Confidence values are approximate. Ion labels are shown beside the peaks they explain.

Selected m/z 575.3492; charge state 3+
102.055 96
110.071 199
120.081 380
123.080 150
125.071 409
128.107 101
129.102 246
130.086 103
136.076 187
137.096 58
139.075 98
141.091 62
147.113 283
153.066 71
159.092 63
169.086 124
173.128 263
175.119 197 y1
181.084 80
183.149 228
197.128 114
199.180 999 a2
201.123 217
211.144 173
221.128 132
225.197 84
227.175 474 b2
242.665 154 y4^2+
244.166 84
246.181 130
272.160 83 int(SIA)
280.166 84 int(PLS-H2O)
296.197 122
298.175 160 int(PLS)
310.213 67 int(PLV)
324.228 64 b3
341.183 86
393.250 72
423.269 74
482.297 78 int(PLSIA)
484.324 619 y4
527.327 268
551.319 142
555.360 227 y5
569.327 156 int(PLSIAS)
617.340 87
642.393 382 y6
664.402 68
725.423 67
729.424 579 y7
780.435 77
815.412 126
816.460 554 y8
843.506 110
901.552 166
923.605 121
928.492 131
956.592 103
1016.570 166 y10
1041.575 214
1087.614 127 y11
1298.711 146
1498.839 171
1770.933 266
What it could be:
#1 LLPLSIASLSSSAPLVR	99%
Modifications: none; Mass error: +0.8 ppm; Intensity explained: 43%; Bond coverage: 10 of 16; Order not shown by the fragments: L4-I6, S8-L9, P14-V16

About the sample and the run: Sample source (organism): Nicotiana benthamiana. Experimental condition: material: leaf nuclear fractions and isolated Cajal bodies; extract: fluorescence-activated sorted nuclei and particles, crosslink reversed; method: label-free, Orbitrap Exploris 480, top20 HCD; pooled peak list. Digestion of the proteins employed trypsin. Processing: isotope clusters collapsed and converted to charge 1; other peaks left as measured.